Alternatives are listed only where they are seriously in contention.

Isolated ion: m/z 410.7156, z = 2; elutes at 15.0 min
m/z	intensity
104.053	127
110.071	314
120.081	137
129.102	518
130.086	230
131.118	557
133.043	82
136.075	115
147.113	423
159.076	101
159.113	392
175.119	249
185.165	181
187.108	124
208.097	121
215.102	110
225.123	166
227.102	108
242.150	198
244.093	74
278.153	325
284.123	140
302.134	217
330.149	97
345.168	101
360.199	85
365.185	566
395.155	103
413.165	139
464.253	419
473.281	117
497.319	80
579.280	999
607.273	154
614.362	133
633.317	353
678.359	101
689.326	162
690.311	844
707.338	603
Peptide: LQDVSMK
Estimated probability: 99%
Mods: none; Calculated monoisotopic mass: 819.4160 Da; Error: +0.7 ppm; Share of listed intensity explained: 67%; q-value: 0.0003; From protein: Dystrophin (DMD, P11532); Location: 1451-1457; Neutral mass: 819.417 Da
Labelled peaks:
ion	m/z
y5	579.280
y6-NH3	690.311
y6	707.338
y3	365.185
y1-H2O	129.102
y1	147.113
y4	464.253
internal VS-CO	159.113
y2	278.153
y1-NH3	130.086
internal DVS	302.134
b2	242.150
b2-NH3	225.123
y6-H2O	689.326
internal DVS-H2O	284.123
imm. M	104.053
internal VS	187.108
internal DV	215.102
y6-H2O 2+	345.168
internal QD	244.093

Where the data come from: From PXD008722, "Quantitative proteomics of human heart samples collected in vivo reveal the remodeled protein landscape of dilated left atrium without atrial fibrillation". The sample analysed here came from Homo sapiens. Enzymatic digestion was performed using trypsin. Run on Q Exactive, fragmented with HCD.